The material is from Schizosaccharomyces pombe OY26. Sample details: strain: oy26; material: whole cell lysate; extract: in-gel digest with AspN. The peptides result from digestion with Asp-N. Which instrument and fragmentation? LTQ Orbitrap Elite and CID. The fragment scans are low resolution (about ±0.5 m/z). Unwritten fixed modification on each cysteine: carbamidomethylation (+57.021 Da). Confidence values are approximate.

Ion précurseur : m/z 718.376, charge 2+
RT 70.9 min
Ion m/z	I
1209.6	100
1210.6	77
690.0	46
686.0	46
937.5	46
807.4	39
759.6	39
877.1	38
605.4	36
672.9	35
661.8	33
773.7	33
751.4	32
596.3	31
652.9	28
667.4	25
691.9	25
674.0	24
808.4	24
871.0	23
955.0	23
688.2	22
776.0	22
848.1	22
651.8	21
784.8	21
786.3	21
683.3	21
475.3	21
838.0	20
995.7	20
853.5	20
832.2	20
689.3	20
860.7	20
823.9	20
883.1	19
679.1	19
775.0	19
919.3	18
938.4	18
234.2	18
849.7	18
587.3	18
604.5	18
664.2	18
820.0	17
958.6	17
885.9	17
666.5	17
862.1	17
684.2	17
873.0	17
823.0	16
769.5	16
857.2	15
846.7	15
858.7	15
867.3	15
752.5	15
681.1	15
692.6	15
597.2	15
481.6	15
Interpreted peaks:
y2	234.2
y5	475.3
y6	604.5
y7	751.4
y9	937.5
y13	1209.6
y13^2	605.4
y14^2	661.8
y6-17	587.3
b8-18	667.4
y7 13C	752.5
y9 13C	938.4
y13 13C	1210.6
Proposed sequence: IIGGGTGEFEAGISK
P(correct): 0.99
PTMs: none
Theoretical neutral mass: 1434.7355 Da
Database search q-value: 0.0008
Cleavage: one end was not made by the enzyme